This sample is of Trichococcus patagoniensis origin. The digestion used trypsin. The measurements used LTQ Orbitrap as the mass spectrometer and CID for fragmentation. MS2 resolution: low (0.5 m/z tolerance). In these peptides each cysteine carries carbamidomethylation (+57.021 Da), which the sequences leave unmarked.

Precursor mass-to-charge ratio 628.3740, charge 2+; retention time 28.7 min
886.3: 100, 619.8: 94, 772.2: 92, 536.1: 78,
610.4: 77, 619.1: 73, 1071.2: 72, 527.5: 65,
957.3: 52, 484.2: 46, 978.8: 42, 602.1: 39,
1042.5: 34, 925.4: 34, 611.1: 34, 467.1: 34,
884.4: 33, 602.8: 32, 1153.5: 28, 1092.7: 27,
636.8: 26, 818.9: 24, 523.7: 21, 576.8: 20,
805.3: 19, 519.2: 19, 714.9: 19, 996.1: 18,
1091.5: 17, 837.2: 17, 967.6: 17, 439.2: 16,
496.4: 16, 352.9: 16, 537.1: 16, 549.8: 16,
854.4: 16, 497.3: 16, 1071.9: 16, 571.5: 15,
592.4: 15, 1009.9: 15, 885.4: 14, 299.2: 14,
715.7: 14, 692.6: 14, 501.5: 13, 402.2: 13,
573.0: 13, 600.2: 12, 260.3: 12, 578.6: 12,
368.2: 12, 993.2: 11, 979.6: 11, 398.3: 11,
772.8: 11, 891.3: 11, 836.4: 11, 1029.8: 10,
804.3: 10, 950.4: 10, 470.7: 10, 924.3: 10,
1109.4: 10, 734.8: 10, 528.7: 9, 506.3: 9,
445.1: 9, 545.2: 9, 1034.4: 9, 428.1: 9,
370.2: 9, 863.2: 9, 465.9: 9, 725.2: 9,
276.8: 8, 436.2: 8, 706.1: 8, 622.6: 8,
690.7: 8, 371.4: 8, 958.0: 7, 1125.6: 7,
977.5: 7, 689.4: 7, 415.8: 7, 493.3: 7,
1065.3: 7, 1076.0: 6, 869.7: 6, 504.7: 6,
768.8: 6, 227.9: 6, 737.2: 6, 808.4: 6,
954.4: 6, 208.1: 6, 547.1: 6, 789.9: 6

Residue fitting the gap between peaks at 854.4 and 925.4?
Observed difference: 71.0. Matching residue: alanine (A). Residue mass: 71.0.

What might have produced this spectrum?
{"LANANGLTVAALK": "99%"}

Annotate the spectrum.
* 299.2 = b3+
* 352.9 = b4-NH3+
* 370.2 = b4+
* 402.2 = y4+
* 465.9 = b5-H2O+
* 467.1 = b5-NH3+
* 484.2 = b5+
* 536.1 = y11++
* 602.1 = y6+
* 619.1 = precursor-H2O++
* 737.2 = b8-H2O+
* 772.2 = y8+
* 837.2 = b9-NH3+
* 854.4 = b9+
* 886.3 = y9+
* 925.4 = b10+
* 957.3 = y10+
* 1071.2 = y11+
* 1091.5 = b12-H2O+
* 1109.4 = b12+
* 1125.6 = y12-NH3+

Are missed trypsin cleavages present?
No.

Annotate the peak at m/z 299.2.
The ion b3+ accounts for m/z 299.2: the first 3 residues (LAN), charge 1+.